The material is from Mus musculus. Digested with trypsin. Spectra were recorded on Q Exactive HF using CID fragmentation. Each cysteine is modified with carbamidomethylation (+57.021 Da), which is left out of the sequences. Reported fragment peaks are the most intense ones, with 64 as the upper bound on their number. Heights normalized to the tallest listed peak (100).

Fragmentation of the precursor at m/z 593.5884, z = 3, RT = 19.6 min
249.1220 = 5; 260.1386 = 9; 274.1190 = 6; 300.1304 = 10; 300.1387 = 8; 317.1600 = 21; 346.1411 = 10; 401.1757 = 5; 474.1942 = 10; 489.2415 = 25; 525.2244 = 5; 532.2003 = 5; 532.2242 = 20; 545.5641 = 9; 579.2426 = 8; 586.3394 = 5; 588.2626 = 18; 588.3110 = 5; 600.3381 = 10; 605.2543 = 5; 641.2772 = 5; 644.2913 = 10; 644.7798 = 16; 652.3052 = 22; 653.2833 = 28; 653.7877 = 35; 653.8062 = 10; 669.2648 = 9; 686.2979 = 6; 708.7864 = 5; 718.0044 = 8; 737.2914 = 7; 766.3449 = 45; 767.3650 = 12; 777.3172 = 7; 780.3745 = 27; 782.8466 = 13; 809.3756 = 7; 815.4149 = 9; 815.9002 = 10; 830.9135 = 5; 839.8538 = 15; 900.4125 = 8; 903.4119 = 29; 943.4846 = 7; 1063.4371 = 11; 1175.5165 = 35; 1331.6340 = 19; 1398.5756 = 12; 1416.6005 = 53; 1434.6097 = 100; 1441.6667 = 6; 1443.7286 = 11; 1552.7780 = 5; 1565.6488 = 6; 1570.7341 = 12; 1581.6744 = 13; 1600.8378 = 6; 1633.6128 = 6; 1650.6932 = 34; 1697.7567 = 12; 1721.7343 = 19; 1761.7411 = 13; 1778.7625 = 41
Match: GAS(-18.01)FEELCHNYAQDR, 0.45 / GASFE(-18.01)ELCHNYAQDR, 0.35 / GASFEE(-18.01)LCHNYAQDR, 0.05
The fragments leave the site open.
From protein: Unconventional myosin-XVIIIa (Myo18a, Q9JMH9); Location: 802-816; Measured neutral mass: 1777.743 Da
Peak identities (top candidate):
346.1411  internal S(-18.01)FE
401.1757  y3-17
474.1942  b5
489.2415  y4
525.2244  internal LCHN
532.2242  y8(2+)
644.7798  y10-17(2+)
652.3052  y5
653.2833  y10(2+)
653.7877  y10(2+) 13C
766.3449  y6
903.4119  y7
1063.4371  y8
1416.6005  y11-18
1434.6097  y11
1581.6744  y12
1650.6932  y13
1721.7343  y14
1778.7625  parent